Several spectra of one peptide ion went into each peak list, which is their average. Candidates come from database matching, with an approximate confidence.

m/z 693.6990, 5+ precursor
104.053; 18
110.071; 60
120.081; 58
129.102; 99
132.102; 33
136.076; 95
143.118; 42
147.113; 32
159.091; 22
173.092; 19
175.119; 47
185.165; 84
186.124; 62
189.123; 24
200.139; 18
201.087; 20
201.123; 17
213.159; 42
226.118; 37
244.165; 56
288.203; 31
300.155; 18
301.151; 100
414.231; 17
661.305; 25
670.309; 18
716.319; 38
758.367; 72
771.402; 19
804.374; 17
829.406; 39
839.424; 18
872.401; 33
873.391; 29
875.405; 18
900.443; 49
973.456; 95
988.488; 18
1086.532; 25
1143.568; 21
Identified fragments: {"y1 +K": 147.113, "y2 +P": 244.165, "y7": 873.391, "b12(2+)": 670.309, "y1-H2O": 129.102, "b12-H2O(2+)": 661.305, "imm M": 104.053, "imm H": 110.071, "imm F": 120.081, "imm Y": 136.076}
Best hit: MALVHFDAHTDTYAN(deam)GC(cam)EFDHGTM(ox)FYTAPK
Match probability: 0.60
Lower-ranked matches: none

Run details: Organism of origin: Escherichia coli. Dissociation method: HCD.